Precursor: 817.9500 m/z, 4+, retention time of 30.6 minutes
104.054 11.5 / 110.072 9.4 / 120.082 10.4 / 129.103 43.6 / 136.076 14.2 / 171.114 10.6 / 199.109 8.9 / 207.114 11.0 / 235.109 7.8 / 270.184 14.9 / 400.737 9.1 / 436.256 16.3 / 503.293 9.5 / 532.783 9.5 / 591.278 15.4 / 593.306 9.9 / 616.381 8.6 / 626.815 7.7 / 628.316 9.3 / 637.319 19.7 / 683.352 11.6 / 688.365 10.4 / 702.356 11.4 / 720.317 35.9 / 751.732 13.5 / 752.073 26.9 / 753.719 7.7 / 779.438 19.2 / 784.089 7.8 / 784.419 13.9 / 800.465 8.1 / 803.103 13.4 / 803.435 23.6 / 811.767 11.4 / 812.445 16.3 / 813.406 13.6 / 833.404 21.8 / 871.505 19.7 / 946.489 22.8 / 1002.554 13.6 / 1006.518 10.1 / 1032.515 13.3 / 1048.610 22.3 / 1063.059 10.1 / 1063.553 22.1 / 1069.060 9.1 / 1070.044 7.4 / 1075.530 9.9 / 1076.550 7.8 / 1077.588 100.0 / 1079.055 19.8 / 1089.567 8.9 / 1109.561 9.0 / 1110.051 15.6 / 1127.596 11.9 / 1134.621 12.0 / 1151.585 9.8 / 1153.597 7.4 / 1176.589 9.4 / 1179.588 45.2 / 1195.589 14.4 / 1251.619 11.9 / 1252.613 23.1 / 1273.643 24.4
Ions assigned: 503.293 y4, 616.381 y5 +I, 779.438 y6 +Y, 688.365 y13(2+), 1077.588 y21(2+), 800.465 b8, 400.737 b8(2+), 871.505 b9 +A, 436.256 b9(2+), 1002.554 b10 +M, 1069.060 y21-NH3(2+), 104.054 imm(M), 120.082 imm(F), 136.076 imm(Y)
Possible sequences: {"TAKFPVGVAMLPGNVRPGTPTGGGNLYIINTR": "probable, 90%"}
PTMs: none | Molecular formula: C146H238N42O41S | Monoisotopic mass: 3267.7550 Da | Matched intensity: 26% | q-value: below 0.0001 | Precursor neutral mass: 3267.771 Da | Order not shown by the fragments: T1-V8, P12-T19, P20-L26, I29-R32
Probably co-isolated: AYTTRVGEGPFPTELLEETGER (3+), giving 235.109 b2, 593.306 b5, 720.317 y6, 833.404 y7, 946.489 y8, 1032.515 b10, 1075.530 y9

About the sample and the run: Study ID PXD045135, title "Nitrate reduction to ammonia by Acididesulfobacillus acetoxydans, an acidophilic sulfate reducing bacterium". This sample is of Acididesulfobacillus acetoxydans origin. Conditions of this sample: strain: DSM 29876; material: cells; medium: anoxic basal medium with glycerol and yeast extract; time: mid-exponential phase; treatment: nitrate as electron acceptor (20 mM nitrate). The protease here was trypsin. Fragmentation: HCD; instrument: Orbitrap Exploris 480.